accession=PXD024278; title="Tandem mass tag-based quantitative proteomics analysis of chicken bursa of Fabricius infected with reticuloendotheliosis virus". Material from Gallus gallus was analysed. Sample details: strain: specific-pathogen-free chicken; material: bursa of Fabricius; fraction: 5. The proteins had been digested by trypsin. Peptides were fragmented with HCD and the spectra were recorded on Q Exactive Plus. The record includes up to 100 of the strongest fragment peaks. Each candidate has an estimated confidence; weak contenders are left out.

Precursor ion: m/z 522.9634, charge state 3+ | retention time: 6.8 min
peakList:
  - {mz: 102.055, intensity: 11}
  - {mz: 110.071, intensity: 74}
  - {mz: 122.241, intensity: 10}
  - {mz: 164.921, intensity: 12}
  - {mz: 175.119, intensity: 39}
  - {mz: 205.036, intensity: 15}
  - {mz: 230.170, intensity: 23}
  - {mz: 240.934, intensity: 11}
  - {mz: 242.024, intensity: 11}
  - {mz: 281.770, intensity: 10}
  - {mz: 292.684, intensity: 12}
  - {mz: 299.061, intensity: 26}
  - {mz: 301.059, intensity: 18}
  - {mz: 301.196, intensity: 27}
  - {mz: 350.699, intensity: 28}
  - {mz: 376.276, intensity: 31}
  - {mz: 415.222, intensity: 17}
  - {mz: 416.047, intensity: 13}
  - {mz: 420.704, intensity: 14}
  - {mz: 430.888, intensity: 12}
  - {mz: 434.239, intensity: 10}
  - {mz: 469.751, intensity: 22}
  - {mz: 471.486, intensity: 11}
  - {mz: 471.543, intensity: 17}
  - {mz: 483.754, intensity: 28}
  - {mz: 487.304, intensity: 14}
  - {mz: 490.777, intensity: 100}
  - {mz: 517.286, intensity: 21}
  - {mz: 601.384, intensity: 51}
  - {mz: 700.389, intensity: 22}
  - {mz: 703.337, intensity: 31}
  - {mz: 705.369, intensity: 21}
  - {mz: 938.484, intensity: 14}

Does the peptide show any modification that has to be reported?
Yes. Modification list: a TMT 6/10/11-plex tag on the N-terminus and a TMT 6/10/11-plex tag on K9.

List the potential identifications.
* [TMT6plex]-RAQDEHPQK[TMT6plex] 0.90

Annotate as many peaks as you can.
102.06 -> immonium E | 110.07 -> immonium H | 230.17 -> whole tag | 292.68 -> y3-17^2+ | 301.20 -> y3^2+ | 350.70 -> b4^2+ | 376.28 -> y1 | 415.22 -> b5^2+ | 434.24 -> y5^2+ | 483.75 -> b6^2+ | 487.30 -> y2-17 | 517.29 -> p-17^3+ | 601.38 -> y3 | 700.39 -> b4